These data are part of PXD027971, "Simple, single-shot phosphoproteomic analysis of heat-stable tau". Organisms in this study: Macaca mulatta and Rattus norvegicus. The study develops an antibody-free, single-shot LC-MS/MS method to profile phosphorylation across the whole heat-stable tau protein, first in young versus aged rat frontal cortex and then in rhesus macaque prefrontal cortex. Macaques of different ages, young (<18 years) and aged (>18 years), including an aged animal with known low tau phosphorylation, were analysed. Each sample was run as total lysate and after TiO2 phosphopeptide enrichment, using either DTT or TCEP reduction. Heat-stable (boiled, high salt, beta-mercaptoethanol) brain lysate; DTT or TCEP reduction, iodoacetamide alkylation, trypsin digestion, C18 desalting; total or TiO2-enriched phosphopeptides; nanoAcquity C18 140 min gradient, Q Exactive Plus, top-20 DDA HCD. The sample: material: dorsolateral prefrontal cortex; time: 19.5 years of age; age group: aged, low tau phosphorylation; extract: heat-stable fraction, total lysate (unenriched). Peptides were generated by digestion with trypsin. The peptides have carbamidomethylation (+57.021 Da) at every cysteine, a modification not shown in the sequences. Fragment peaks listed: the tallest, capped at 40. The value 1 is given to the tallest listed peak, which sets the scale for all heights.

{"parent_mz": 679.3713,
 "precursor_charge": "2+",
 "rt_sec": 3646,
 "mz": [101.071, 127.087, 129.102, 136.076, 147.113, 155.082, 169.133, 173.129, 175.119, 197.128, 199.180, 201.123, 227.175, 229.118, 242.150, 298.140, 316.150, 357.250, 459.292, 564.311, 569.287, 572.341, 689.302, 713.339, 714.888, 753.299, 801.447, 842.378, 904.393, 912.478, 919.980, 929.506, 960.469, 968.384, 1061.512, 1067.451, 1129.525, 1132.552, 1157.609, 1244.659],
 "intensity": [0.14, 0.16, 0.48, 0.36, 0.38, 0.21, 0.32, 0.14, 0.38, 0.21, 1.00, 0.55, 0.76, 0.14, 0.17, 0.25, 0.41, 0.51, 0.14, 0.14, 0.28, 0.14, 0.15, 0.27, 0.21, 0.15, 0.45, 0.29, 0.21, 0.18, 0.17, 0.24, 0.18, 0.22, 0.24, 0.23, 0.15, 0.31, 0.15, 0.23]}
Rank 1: ISDLQTQSQPLK
P(correct): 0.50
Other possibilities: LSDLQTQSQPLK (0.50)
Measured neutral mass: 1356.728 Da
Ion assignments, taking the likeliest candidate:
y1: 147.113
y3: 357.250
y5: 572.341
y7: 801.447
y8: 929.506
y10: 1157.609
y11: 1244.659
b2: 201.123
b3: 316.150
y1-H2O: 129.102
y8-NH3: 912.478
b3-H2O: 298.140
a2: 173.129
Imm-Q: 101.071